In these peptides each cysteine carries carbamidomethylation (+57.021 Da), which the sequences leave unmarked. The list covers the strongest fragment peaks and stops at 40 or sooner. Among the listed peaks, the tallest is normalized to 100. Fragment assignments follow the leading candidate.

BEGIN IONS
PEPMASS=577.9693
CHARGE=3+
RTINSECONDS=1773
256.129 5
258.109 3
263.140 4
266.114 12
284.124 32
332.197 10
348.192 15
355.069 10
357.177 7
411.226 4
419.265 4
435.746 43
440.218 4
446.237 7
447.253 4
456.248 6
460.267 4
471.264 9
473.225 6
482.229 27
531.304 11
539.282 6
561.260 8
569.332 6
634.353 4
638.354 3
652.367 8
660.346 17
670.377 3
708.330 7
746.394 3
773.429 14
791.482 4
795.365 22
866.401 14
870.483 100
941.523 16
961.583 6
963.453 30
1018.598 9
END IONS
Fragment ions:
- 446.237: y4+
- 561.260: y5+ +D
- 708.330: y6+ +F
- 795.365: y7+ +S
- 866.401: y8+ +A
- 963.453: y9+ +P
- 482.229: y9++
- 258.109: b2+ +QE
- 357.177: b3+ +V
- 456.248: b4+ +V
- 569.332: b5+ +I
- 670.377: b6+ +T
- 473.225: y9-H2O++
- 652.367: b6-H2O+
- 256.129: int PAS
Peptide matches:
1. QEVVITVPASFDEAAR, near certain, 99%
Formula: C76H122N20O26
Theoretical neutral mass: 1730.8839 Da
Mass error: +1.2 ppm
Explained intensity: 31%
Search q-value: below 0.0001
Species: Myxococcus xanthus
Neutral mass: 1730.886 Da
Order taken from the database: Q1-E2, E13-R16

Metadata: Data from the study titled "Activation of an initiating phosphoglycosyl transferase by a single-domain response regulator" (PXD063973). The material is from Myxococcus xanthus DK 1622. Cells grown exponentially in 1% CTT broth; whole-cell SLS lysis, trypsin digest and DIA, or biotin labelling, streptavidin pull-down and on-bead digest with DDA; nanoLC C18, Orbitrap Exploris 480, HCD. Sample conditions: strain: DK1622 background; material: cells. The sample was digested using trypsin. The mass spectrometer used was Orbitrap Exploris 480, with HCD as the fragmentation method.